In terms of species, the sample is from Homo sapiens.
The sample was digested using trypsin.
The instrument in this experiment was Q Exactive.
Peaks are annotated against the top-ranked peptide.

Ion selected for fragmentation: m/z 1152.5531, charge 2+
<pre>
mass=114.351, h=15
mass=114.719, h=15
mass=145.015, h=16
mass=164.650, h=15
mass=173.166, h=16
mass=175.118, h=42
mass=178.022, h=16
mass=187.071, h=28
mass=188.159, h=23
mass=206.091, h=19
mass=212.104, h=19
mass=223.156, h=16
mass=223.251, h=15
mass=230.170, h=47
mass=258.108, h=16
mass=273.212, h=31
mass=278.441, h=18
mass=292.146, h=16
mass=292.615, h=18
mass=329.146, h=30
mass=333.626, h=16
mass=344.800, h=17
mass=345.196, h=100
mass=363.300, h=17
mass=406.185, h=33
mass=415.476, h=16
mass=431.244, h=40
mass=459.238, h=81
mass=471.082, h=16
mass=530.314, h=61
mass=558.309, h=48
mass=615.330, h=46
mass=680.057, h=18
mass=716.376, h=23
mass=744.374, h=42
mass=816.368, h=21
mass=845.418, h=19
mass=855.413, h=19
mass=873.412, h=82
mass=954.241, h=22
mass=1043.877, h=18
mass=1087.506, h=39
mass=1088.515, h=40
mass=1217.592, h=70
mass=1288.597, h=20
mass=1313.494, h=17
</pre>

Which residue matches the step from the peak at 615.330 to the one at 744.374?
The step is 129.044; glutamate (E) has residue mass 129.043 and matches it.

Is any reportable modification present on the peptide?
Affirmative: a TMT 6/10/11-plex tag on the N-terminus and carbamidomethylation on C17.

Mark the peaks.
175.12 is y(1), 187.07 is int(GE), 230.17 is cleaved tag, 258.11 is int(EQ), 329.15 is int(AEQ), 345.20 is b(1), 406.19 is y(3), 431.24 is a(2), 459.24 is b(2), 530.31 is a(3), 558.31 is b(3), 615.33 is b(4), 716.38 is a(5), 744.37 is b(5), 845.42 is a(6), 873.41 is b(6), 1087.51 is b(8), 1088.52 is b(8) 13C, 1217.59 is y(10)

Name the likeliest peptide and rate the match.
[+229.1629]-DNVGEEVDAEQLIQEAC[+57.0215]R
Posterior probability: 99%

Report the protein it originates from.
Deoxynucleotidyltransferase terminal-interacting protein 1 (DNTTIP1, Q9H147), residues 102 to 119.

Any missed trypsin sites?
No missed sites.

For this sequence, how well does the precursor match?
m/z (calc) = 1152.5524; error = +0.6 ppm.